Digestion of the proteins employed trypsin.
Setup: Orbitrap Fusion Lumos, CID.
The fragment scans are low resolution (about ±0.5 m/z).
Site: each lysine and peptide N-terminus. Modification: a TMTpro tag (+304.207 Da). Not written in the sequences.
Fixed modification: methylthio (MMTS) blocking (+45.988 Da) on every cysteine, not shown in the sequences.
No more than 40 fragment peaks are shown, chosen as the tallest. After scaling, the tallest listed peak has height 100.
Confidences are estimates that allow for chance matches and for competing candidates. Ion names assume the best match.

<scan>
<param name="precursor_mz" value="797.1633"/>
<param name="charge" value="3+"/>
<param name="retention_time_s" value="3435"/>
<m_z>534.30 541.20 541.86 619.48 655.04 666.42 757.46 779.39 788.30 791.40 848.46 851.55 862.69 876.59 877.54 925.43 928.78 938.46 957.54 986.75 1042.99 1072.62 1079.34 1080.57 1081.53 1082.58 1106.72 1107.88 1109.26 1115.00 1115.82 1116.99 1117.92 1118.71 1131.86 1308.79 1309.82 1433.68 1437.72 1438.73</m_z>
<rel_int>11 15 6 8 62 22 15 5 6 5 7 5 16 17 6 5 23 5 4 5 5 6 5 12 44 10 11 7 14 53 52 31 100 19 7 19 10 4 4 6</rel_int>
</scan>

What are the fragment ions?
666.42 = y6; 779.39 = y7 +L; 876.59 = y8 +P; 1308.79 = y9 +K; 655.04 = y9^2; 928.78 = y11^2 +KD; 619.48 = y11^3; 534.30 = b2 +ND; 1081.53 = b4 +KD; 541.20 = b4^2; 757.46 = b5^2 +K; 862.69 = b7^2 +PL; 1072.62 = b11^2; 791.40 = precursor-H2O^3; 877.54 = y8 13C; 1082.58 = b4 13C; 1309.82 = y9 13C

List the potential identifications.
NDKDKPLPPLLAR
Conf.: 99%

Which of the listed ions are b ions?
b2, b4, b5, b7 and b11.

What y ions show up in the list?
y6, y7, y8, y9 and y11.